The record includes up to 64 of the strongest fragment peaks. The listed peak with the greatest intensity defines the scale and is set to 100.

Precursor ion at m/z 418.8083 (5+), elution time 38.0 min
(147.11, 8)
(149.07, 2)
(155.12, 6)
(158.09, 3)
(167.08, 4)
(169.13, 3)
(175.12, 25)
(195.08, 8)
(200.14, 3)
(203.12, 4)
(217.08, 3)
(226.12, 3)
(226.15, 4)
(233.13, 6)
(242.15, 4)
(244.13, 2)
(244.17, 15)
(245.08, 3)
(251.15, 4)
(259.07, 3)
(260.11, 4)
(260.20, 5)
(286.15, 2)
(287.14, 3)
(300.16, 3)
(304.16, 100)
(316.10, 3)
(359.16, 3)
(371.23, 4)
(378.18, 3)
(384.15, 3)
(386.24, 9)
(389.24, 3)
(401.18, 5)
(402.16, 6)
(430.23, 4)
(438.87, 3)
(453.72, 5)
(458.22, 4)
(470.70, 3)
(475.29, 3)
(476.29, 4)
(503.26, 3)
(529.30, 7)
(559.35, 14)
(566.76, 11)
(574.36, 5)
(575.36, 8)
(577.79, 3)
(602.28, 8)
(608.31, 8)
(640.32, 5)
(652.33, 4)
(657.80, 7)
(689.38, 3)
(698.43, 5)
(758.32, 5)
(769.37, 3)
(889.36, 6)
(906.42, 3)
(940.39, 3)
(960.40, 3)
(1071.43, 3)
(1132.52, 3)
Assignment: VKDSVVMQAPEHEHGAMPK
How sure: 0.99
Modifications: none
Chemical formula: C89H144N26O28S2
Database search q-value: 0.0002
Taxon: Segatella baroniae
Precursor neutral mass: 2089.005 Da
Order not shown by the fragments: V1-S4, V6-Q8, P10-E11, H14-M17
Ion assignments: 244.17 -> y2 | 566.76 -> y10(2+) | 602.28 -> y11(2+) | 147.11 -> y1 | 657.80 -> y12-NH3(2+) | 529.30 -> b5 | 453.72 -> y8(2+) | 640.32 -> y6 | 226.15 -> y2-H2O | 260.11 -> internal-GAM | 430.23 -> b4 | 652.33 -> b12-H2O(2+) | 1132.52 -> y10 | 769.37 -> y7 | 906.42 -> y8 | 378.18 -> y10(3+)

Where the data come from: Taxonomy: Segatella baroniae B14. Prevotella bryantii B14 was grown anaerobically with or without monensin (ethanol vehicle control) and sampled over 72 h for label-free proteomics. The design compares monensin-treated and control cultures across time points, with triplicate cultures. Protein extraction, SDS-PAGE, in-gel tryptic digest, STAGE tips; nano-LC (C18, 110 min gradient) on Q Exactive HF-X, label-free quantification with MaxQuant. Conditions of this sample: strain: B14; material: cells; medium: M2-B. The peptides result from digestion with trypsin. Frag. method: HCD.